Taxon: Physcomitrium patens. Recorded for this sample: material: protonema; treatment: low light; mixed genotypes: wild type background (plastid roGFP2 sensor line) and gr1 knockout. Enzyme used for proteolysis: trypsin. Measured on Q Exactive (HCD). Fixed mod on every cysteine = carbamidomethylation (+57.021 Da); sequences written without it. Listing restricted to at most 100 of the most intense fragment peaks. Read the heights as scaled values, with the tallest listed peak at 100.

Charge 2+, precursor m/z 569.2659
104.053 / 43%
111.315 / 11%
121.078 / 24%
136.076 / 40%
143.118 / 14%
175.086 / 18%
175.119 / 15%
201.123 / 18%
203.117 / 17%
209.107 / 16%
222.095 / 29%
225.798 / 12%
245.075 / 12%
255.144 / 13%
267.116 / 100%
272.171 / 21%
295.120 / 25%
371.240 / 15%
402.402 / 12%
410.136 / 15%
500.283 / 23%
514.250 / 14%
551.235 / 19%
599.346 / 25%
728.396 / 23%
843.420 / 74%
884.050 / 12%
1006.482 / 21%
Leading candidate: MYDEVEVPR
Estimated confidence: high, 99%
Alternatives: n/a
Chemical formula: C49H76N12O17S; Calculated monoisotopic mass: 1136.5172 Da; Precursor error: +0.0 ppm; Share of listed intensity explained: 65%; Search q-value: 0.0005; Species: Physcomitrium patens; Precursor neutral mass: 1136.517 Da
Peak assignments: a2+ 267.12, y7+ 843.42, immonium M 104.05, immonium Y 136.08, y5+ 599.35, y6+ 728.40, y4+ 500.28, y2+ 272.17, y8+ 1006.48, y1+ 175.12, y3+ 371.24, b3+ 410.14, y2-NH3+ 255.14, int. DE 245.08